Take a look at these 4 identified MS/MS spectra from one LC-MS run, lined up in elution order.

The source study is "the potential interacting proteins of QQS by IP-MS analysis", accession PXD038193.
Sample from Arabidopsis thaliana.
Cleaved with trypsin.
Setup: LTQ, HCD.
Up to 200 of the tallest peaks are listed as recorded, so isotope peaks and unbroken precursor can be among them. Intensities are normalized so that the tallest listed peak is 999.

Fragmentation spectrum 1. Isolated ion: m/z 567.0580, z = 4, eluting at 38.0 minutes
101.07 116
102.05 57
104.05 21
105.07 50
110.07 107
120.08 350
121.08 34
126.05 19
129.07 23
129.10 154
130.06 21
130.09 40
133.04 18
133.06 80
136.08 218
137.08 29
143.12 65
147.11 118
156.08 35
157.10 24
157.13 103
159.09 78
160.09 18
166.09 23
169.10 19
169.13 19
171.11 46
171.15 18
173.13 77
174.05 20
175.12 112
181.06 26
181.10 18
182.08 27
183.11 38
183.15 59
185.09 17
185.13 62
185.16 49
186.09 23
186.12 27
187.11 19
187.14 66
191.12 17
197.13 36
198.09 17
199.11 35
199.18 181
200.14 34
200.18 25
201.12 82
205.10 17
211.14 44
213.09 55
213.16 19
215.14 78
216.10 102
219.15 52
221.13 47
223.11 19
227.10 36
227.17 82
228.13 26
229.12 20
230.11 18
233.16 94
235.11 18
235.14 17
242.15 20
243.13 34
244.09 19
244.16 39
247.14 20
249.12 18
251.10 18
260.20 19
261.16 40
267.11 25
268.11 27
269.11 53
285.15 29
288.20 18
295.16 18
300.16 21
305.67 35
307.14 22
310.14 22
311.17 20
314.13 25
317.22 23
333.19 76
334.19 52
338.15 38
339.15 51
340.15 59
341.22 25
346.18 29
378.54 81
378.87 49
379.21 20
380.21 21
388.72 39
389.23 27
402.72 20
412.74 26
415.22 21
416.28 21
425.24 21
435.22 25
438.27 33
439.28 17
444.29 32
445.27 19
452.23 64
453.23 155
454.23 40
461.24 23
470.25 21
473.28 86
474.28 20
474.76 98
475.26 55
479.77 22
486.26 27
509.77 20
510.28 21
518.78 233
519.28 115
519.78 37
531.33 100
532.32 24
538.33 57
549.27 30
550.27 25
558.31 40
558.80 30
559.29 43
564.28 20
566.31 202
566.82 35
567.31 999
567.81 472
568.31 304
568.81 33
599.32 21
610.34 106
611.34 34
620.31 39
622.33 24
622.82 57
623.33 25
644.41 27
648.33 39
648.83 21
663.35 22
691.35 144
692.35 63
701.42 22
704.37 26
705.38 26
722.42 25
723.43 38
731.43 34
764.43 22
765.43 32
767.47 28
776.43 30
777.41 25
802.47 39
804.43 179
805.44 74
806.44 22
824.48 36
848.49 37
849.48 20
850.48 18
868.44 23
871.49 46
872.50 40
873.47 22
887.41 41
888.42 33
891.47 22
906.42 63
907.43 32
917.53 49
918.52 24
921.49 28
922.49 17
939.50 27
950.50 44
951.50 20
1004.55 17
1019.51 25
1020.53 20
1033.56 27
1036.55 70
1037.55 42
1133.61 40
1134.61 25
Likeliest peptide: GGGPTHLAILSQPPDTIHGQLR (very high)
PTMs: none
Elemental formula: C99H161N31O30
Error: +0.1 ppm
Cleavages seen: 14 of 21
Precursor neutral mass: 2264.203 Da
Order taken from the database: G1-L7, G19-Q20
Peak annotations: 175.12 (y1), 288.20 (y2), 473.28 (y4), 610.34 (y5), 305.67 (y5^2), 723.43 (y6), 824.48 (y7), 412.74 (y7^2), 939.50 (y8), 470.25 (y8^2), 1036.55 (y9), 518.78 (y9^2), 1133.61 (y10), 378.54 (y10^3), 620.31 (b7), 691.35 (b8), 346.18 (b8^2), 804.43 (b9), 402.72 (b9^2), 917.53 (b10), 1004.55 (b11), 921.49 (y8-18), 509.77 (y9-18^2), 558.80 (y10-17^2), 622.33 (y11-18^2), 622.82 (y11-17^2), 310.14 (internal PPD), 314.13 (internal PDT), 101.07 (imm Q), 110.07 (imm H), 378.87 (y10^3 13C), 379.21 (y10^3 13C2), 474.28 (y4 13C), 519.28 (y9^2 13C), 519.78 (y9^2 13C2), 611.34 (y5 13C), 623.33 (y11-17^2 13C), 692.35 (b8 13C), 805.44 (b9 13C), 806.44 (b9 13C2), 922.49 (y8-18 13C), 1037.55 (y9 13C), 1134.61 (y10 13C)

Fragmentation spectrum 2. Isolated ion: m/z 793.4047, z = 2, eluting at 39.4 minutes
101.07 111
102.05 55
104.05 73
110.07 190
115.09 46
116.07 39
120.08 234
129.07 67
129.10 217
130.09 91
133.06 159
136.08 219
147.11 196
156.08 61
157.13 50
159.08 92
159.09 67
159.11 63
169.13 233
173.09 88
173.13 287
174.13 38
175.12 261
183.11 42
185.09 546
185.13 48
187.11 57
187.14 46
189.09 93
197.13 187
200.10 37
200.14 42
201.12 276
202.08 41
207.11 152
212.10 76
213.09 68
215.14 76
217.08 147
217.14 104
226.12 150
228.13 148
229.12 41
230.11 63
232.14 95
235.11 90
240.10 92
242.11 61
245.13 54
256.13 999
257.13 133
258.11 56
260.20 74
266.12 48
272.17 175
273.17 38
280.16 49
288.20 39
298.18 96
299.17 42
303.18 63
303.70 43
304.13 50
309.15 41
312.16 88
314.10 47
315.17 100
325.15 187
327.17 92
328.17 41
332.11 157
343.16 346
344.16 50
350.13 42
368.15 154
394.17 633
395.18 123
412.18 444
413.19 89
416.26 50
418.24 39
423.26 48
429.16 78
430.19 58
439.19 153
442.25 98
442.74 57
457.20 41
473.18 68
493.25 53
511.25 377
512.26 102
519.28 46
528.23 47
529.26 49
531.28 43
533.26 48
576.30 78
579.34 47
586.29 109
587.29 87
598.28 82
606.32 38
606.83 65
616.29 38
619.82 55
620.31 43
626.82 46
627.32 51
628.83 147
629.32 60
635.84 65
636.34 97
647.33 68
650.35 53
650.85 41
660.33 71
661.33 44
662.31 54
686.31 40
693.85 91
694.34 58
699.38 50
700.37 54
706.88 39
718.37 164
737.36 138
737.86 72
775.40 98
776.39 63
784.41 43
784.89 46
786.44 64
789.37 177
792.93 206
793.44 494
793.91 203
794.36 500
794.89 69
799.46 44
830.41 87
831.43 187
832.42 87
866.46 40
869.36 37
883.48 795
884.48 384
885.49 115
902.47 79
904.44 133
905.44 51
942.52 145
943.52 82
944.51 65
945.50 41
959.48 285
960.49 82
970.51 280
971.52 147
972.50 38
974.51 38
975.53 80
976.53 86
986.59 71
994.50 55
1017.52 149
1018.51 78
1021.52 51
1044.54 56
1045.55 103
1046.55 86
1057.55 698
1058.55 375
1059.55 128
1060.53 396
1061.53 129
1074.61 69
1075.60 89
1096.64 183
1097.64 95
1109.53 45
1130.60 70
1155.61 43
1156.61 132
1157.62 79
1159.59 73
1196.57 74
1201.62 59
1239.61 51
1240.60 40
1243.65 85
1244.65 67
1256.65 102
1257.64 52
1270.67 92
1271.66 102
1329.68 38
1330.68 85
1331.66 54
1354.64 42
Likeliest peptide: (ac)-AAASSVSSPPLC(cam)LAGR (very high)
PTMs: acetylation on the N-terminus and carbamidomethylation on C12
Elemental formula: C66H112N20O23S
Error: +1.2 ppm
Cleavages seen: 13 of 15
Precursor neutral mass: 1584.795 Da
Order taken from the database: A1-A2, P10-L11
Peak annotations: 175.12 (y1), 232.14 (y2), 303.18 (y3), 416.26 (y4), 576.30 (y5), 786.44 (y7), 883.48 (y8), 442.25 (y8^2), 970.51 (y9), 1057.55 (y10), 1156.61 (y11), 1243.65 (y12), 1330.68 (y13), 185.09 (b2), 256.13 (b3), 343.16 (b4), 430.19 (b5), 529.26 (b6), 616.29 (b7), 866.46 (y8-17), 325.15 (b4-18), 412.18 (b5-18), 511.25 (b6-18), 598.28 (b7-18), 228.13 (a3), 784.89 (precursor-17^2), 212.10 (internal AAS-18), 230.11 (internal AAS), 257.13 (b3 13C), 413.19 (b5-18 13C), 442.74 (y8^2 13C), 512.26 (b6-18 13C), 884.48 (y8 13C), 885.49 (y8 13C2), 971.52 (y9 13C), 1058.55 (y10 13C), 1059.55 (y10 13C2), 1157.62 (y11 13C), 1244.65 (y12 13C)
Likely interfering peptide: SINPQTIMLGQEPR, 2+, precursor 792.42. Ions: 201.12 (b2), 272.17 (y2), 315.17 (b3), 586.29 (y5), 699.38 (y6), 1044.54 (y9)

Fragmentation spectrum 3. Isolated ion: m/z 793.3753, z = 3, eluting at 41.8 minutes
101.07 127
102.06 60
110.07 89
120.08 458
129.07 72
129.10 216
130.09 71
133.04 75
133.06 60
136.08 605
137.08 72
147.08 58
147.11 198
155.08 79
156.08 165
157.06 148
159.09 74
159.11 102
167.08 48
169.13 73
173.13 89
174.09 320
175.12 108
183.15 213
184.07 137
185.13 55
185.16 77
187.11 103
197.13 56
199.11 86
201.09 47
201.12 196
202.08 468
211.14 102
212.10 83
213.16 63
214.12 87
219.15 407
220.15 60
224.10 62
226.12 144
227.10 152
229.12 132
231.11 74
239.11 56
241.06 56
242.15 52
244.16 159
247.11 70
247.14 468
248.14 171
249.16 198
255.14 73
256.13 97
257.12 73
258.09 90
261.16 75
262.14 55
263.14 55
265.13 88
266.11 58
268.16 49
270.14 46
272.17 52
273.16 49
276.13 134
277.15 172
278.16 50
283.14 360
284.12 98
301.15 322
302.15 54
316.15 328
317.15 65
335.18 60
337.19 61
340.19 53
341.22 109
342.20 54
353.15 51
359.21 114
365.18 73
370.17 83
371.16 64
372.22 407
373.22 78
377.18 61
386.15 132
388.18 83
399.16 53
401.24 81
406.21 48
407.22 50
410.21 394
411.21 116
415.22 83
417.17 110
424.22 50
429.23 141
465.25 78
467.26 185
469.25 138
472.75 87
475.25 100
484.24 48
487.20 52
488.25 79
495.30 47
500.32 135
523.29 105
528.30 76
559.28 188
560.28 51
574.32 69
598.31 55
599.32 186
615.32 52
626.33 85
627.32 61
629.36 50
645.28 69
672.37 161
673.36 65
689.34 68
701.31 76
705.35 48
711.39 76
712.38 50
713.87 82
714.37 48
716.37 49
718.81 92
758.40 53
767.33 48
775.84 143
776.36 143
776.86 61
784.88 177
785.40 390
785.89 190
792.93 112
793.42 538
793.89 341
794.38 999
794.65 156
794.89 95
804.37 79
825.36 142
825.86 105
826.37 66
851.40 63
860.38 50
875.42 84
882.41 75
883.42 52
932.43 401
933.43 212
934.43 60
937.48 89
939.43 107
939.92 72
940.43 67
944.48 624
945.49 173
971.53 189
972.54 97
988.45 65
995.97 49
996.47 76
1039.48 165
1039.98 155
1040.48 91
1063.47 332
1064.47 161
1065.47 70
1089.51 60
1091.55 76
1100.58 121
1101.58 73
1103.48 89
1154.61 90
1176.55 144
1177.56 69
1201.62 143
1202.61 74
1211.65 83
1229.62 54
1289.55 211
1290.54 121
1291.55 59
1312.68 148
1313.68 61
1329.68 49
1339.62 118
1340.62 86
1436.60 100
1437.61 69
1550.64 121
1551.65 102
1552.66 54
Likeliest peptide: NSVSLDIVNFGEDDDEEKPQK (very high)
PTMs: none
Elemental formula: C100H156N26O41
Error: +5.0 ppm
Cleavages seen: 15 of 20
Precursor neutral mass: 2377.104 Da
Order taken from the database: N1-S2, D6-I7, G11-E12, P19-Q20
Peak annotations: 147.11 (y1), 372.22 (y3), 500.32 (y4), 629.36 (y5), 758.40 (y6), 988.45 (y8), 1103.48 (y9), 1289.55 (y11), 645.28 (y11^2), 1436.60 (y12), 718.81 (y12^2), 1550.64 (y13), 775.84 (y13^2), 825.36 (y14^2), 939.43 (y16^2), 995.97 (y17^2), 1039.48 (y18^2), 202.08 (b2), 301.15 (b3), 388.18 (b4), 129.10 (y1-18), 130.09 (y1-17), 242.15 (y4-17^2), 184.07 (b2-18), 283.14 (b3-18), 284.12 (b3-17), 370.17 (b4-18), 371.16 (b4-17), 484.24 (b5-17), 174.09 (a2), 273.16 (a3), 316.15 (internal SLD), 342.20 (internal LDI), 415.22 (internal VSLD), 429.23 (internal SLDI), 101.07 (imm Q), 102.06 (imm E), 120.08 (imm F), 302.15 (b3 13C), 317.15 (internal SLD 13C), 825.86 (y14^2 13C), 826.37 (y14^2 13C2), 996.47 (y17^2 13C), 1039.98 (y18^2 13C), 1040.48 (y18^2 13C2), 1437.61 (y12 13C), 1551.65 (y13 13C), 1552.66 (y13 13C2)
Likely interfering peptide: C(cam)PQTEWLLAESPR, 2+, precursor 793.88. Ions: 175.12 (y1), 258.09 (b2), 272.17 (y2), 386.15 (b3), 487.20 (b4), 559.28 (y5), 971.53 (y8), 1100.58 (y9), 1201.62 (y10), 1329.68 (y11)

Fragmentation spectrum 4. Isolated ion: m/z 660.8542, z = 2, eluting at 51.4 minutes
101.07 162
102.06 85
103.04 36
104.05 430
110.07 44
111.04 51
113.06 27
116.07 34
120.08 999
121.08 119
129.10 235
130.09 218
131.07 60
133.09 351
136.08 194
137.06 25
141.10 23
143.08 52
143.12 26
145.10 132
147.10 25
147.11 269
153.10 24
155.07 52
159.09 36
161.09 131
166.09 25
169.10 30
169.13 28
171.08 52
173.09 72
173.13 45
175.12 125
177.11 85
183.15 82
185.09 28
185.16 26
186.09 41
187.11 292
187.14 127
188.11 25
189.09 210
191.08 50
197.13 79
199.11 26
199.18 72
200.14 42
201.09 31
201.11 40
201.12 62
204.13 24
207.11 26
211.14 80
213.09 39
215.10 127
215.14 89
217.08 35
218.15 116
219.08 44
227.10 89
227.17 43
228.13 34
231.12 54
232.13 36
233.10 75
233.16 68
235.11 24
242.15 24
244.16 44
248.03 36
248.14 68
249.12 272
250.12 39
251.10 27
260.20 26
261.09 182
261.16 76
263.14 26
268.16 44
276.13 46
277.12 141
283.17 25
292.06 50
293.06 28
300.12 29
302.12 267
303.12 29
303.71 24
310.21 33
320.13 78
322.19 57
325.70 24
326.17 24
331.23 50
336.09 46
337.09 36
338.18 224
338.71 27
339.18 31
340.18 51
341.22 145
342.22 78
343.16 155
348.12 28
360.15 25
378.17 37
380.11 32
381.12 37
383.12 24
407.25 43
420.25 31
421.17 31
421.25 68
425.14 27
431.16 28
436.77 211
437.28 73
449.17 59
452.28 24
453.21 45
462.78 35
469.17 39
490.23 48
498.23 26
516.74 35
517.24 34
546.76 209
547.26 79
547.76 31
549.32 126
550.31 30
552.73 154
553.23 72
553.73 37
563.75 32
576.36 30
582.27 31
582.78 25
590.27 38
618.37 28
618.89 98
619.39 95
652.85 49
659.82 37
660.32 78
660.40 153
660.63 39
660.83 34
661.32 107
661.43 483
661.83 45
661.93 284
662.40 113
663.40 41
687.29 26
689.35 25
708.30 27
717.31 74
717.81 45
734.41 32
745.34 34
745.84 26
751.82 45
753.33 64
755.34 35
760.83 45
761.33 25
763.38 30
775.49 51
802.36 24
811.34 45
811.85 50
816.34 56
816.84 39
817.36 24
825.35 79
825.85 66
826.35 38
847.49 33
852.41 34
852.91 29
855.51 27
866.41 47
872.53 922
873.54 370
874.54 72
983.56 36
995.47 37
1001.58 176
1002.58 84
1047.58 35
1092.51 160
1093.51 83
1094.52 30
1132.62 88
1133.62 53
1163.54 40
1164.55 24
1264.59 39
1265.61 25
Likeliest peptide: TSMEPLLQVFR (very high)
PTMs: none
Elemental formula: C59H97N15O17S
Error: +2.3 ppm
Cleavages seen: 8 of 10
Precursor neutral mass: 1319.694 Da
Order taken from the database: T1-S2
Peak annotations: 175.12 (y1), 322.19 (y2), 421.25 (y3), 549.32 (y4), 775.49 (y6), 872.53 (y7), 436.77 (y7^2), 1001.58 (y8), 1132.62 (y9), 189.09 (b2), 320.13 (b3), 449.17 (b4), 855.51 (y7-17), 983.56 (y8-18), 171.08 (b2-18), 302.12 (b3-18), 431.16 (b4-18), 161.09 (a2), 421.17 (a4), 340.18 (internal EPL), 341.22 (internal LQV), 348.12 (internal SME), 452.28 (internal PLLQ), 101.07 (imm Q), 102.06 (imm E), 104.05 (imm M), 120.08 (imm F), 121.08 (imm F 13C), 303.12 (b3-18 13C), 437.28 (y7^2 13C), 550.31 (y4 13C), 873.54 (y7 13C), 874.54 (y7 13C2), 1002.58 (y8 13C), 1133.62 (y9 13C)